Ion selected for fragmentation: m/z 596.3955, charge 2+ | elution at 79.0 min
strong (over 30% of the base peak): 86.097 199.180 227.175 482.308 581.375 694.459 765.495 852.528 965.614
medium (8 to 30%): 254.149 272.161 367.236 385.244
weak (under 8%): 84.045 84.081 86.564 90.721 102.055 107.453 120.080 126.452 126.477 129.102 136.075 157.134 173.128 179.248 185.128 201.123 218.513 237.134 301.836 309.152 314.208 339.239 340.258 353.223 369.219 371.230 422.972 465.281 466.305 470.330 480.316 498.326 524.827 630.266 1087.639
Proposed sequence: LLISAIVPRPL (0.99)
Modifications: none; Monoisotopic mass: 1190.7751 Da; Precursor mass error: +1.1 ppm; Explained intensity: 89%; Taxon: Sordaria macrospora; Precursor neutral mass: 1190.776 Da
Fragment matches: 852.528 [y8] | 86.097 [immonium L/I] | 227.175 [b2] | 199.180 [a2] | 694.459 [y6] | 965.614 [y9] | 482.308 [y4] | 581.375 [y5] | 765.495 [y7] | 254.149 [int ISA-H2O] | 385.244 [int LISA] | 272.161 [int ISA] | 498.326 [b5] | 201.123 [int IS] | 480.316 [b5-H2O] | 340.258 [b3] | 173.128 [int IS-CO] | 465.281 [y4-NH3] | 314.208 [int LIS] | 470.330 [a5] | 371.230 [int SAIV] | 157.134 [int AI-CO] | 185.128 [int AI]

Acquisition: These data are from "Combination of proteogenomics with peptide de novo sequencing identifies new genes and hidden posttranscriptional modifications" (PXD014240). Origin (species): Sordaria macrospora. The sample: strain: R19027 (wild type); genotype: wild type; genome: PRJNA391581; material: mycelium; time: 7 days; medium: BMM liquid medium; method: trypsin digestion, pH 8. The digesting enzyme was trypsin.